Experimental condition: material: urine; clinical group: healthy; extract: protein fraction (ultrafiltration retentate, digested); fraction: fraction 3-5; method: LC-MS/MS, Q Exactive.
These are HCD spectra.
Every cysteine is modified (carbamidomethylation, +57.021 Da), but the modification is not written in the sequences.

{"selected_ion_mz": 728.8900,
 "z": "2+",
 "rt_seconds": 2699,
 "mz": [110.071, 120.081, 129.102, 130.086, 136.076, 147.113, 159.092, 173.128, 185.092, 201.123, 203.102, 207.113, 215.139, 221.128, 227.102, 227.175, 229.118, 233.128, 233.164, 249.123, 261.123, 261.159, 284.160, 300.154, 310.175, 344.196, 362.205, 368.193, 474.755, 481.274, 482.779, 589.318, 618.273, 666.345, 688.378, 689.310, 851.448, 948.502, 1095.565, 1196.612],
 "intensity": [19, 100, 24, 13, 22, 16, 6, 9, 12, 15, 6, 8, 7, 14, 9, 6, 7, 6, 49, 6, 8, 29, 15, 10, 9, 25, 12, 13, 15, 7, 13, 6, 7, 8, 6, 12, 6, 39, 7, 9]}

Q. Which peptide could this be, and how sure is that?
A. FLTFPYVEEAIK, confident, 99%

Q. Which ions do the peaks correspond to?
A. y1 147.113, y5 589.318, y6 688.378, y7 851.448, y8 948.502, y8++ 474.755, y9 1095.565, y10 1196.612, b2 261.159, b3 362.205, y1-H2O 129.102, y1-NH3 130.086, b3-H2O 344.196, a2 233.164, internal-VE-CO 201.123, internal-LT 215.139, internal-TF-CO 221.128, internal-VE 229.118, internal-PY-CO 233.128, internal-TF 249.123, internal-PY 261.123, internal-PYVEE 618.273, internal-PYVEEA 689.310, imm. F 120.081, imm. Y 136.076

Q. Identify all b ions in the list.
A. b2 and b3.

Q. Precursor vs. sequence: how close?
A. Since the calculated m/z is 728.8898, the error works out to +0.3 ppm.

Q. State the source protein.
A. Selenoprotein P (SELENOP, P49908), residues 153 to 164.

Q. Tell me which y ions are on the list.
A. y1, y5, y6, y7, y8, y9 and y10.